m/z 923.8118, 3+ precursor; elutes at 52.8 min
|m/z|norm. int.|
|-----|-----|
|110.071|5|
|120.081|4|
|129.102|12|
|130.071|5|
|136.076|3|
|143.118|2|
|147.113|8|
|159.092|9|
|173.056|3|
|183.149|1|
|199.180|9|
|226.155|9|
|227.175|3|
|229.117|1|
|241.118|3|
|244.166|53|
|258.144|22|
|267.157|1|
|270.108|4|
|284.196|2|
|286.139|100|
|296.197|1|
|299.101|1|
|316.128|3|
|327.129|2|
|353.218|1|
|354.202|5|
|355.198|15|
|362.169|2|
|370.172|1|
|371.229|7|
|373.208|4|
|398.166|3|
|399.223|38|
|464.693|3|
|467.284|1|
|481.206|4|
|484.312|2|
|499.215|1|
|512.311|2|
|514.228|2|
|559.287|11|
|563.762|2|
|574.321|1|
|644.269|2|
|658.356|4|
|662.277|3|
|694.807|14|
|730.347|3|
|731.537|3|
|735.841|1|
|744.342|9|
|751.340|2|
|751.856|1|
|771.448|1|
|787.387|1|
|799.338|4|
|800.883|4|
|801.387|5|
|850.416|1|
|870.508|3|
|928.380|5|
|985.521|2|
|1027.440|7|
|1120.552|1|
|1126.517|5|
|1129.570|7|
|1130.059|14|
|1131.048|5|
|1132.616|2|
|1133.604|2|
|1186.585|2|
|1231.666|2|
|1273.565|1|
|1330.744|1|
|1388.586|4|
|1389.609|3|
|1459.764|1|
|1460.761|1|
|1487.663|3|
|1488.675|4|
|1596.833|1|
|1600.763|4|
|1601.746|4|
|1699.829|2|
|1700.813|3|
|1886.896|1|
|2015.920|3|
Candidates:
- DGIIIPGDGATYHEVVFDVLVWEPK [near certain, 99%]
Mods: none | Explained intensity: 69% | Taxon: Pyrococcus furiosus | Precursor neutral mass: 2768.414 Da | Order not shown by the fragments: D1-G2, P6-Y12
Assigned peaks: {"110.071": "immonium H", "120.081": "immonium F", "129.102": "y1-H2O", "136.076": "immonium Y", "147.113": "y1", "159.092": "immonium W", "173.056": "b2", "199.180": "internal II-CO", "226.155": "y2-H2O", "227.175": "internal II", "229.117": "internal EV", "244.166": "y2", "258.144": "a3", "270.108": "internal PGD", "284.196": "internal GII", "286.139": "b3", "316.128": "internal WE", "327.129": "internal PGDG", "355.198": "y3-H2O", "362.169": "internal VFD", "371.229": "a4", "373.208": "y3", "398.166": "internal PGDGA", "399.223": "b4", "484.312": "a5", "499.215": "internal PGDGAT", "512.311": "b5", "559.287": "y4", "658.356": "y5", "771.448": "y6", "870.508": "y7", "985.521": "y8", "1120.552": "y20-H2O 2+", "1129.570": "y20 2+", "1132.616": "y9", "1231.666": "y10", "1330.744": "y11", "1459.764": "y12", "1460.761": "y12 M+1", "1596.833": "y13"}

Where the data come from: The sample was taken from Pyrococcus furiosus. Sample details: material: His-tag affinity eluate from cell lysate; genotype: His-tagged rpoD (RNA polymerase subunit D); treatment: pulldown bait: His-tagged RNA polymerase; time: 12 hours growth; medium: half-strength SME with yeast extract, peptone, pyruvate; setting: 95 °C, anaerobic. Protease for the digest: trypsin. MS instrument: Q Exactive HF.